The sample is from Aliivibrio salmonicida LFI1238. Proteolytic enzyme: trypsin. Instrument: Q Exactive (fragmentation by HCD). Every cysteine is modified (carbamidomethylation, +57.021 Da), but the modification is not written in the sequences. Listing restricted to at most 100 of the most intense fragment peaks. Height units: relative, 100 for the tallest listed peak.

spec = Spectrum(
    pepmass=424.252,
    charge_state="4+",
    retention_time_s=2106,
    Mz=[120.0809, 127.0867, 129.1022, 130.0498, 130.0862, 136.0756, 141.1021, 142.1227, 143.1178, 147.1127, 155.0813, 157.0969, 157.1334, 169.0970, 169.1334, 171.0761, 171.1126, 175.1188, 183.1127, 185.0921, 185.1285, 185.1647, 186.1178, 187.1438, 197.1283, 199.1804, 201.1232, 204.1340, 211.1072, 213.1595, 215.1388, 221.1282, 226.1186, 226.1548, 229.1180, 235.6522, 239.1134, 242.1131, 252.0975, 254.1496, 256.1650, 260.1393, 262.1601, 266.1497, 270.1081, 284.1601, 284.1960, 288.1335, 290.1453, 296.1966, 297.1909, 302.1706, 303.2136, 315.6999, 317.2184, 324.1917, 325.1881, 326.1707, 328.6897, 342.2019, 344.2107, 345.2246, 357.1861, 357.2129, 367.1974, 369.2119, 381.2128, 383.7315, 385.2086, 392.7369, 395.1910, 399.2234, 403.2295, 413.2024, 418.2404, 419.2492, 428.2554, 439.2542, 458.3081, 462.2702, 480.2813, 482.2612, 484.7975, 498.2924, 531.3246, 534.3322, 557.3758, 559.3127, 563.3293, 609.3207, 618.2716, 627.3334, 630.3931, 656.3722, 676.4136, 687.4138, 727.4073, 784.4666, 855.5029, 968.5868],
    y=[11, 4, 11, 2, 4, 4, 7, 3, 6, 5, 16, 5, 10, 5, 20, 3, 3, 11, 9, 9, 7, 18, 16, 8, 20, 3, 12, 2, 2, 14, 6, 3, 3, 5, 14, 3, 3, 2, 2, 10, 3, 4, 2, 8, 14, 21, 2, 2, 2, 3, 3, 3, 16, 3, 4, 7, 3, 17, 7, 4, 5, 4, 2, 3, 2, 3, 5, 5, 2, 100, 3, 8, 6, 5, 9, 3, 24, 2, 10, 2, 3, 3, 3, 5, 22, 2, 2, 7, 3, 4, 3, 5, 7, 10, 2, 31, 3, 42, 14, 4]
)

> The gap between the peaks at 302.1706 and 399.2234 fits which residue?
Here the gap is 97.0528, a match for proline (P) with its residue mass of 97.0528.

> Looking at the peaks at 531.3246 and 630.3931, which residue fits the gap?
A difference of 99.0685 is observed; it matches valine (V), residue mass 99.0684.

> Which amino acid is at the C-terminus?
Lysine, symbol K.

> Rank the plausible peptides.
LTSPVEVIAPGVIDRK
Confidence in the match: 99%

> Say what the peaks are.
127.0867 -> PG-CO internal, 129.1022 -> y1-H2O, 130.0862 -> y1-NH3, 141.1021 -> AP-CO internal, 147.1127 -> y1, 155.0813 -> PG internal, 157.0969 -> GV internal, 157.1334 -> IA-CO internal, 169.0970 -> AP internal, 185.0921 -> SP internal, 185.1285 -> IA internal, 185.1647 -> VI-CO internal, 187.1438 -> a2, 197.1283 -> b2-H2O, 201.1232 -> VE-CO internal, 211.1072 -> VE-H2O internal, 213.1595 -> VI internal, 215.1388 -> b2, 226.1186 -> APG internal, 229.1180 -> VE internal, 254.1496 -> PGV internal, 262.1601 -> y7 3+, 284.1601 -> b3-H2O, 284.1960 -> VIA internal, 302.1706 -> b3, 303.2136 -> y2, 315.6999 -> y5 2+, 324.1917 -> EVI-H2O internal, 325.1881 -> APGV internal, 326.1707 -> PVE internal, 342.2019 -> EVI internal, 344.2107 -> y6 2+, 381.2128 -> b4-H2O, 383.7315 -> y7-H2O 2+, 385.2086 -> TSPV internal, 392.7369 -> y7 2+, 399.2234 -> b4, 413.2024 -> SPVE internal, 418.2404 -> y3, 419.2492 -> y8-H2O 2+, 428.2554 -> y8 2+, 480.2813 -> b5-H2O, 482.2612 -> PGVID internal, 484.7975 -> y9 2+, 498.2924 -> b5, 531.3246 -> y4, 534.3322 -> y10 2+, 609.3207 -> b6-H2O, 627.3334 -> b6, 630.3931 -> y5, 687.4138 -> y6, 784.4666 -> y7, 855.5029 -> y8, 968.5868 -> y9

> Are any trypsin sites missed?
Missed cleavage count: 1; located after R15.